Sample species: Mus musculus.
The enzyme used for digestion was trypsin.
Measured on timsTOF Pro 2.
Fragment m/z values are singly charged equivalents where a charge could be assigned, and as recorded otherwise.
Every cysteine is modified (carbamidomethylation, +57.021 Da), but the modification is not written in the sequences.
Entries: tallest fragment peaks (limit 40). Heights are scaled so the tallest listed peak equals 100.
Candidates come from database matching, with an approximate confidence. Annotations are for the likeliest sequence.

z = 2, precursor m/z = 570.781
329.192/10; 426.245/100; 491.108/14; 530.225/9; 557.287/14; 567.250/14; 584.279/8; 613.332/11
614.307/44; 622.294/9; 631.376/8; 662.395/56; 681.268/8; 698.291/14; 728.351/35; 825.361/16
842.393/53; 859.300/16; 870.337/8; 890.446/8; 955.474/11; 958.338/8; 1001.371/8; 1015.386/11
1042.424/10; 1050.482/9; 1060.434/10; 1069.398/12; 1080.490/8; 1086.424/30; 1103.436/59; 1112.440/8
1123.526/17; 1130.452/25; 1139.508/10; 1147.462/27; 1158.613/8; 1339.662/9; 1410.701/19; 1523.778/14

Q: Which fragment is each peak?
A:
- y3, 329.19
- y4, 426.25
- y5, 557.29
- y6, 614.31
- y7, 728.35
- y8, 842.39
- y9, 955.47
- b6, 584.28
- y8-NH3, 825.36
- b6-NH3, 567.25
- b7-NH3, 698.29

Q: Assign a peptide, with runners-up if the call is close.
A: {"ANINNGMPPGR": "99%"}

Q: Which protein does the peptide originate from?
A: Histone lysine acetyltransferase CREBBP (Crebbp, P45481), residues 1976 to 1986 (shared; other genes: 1).

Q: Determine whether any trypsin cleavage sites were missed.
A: It has none.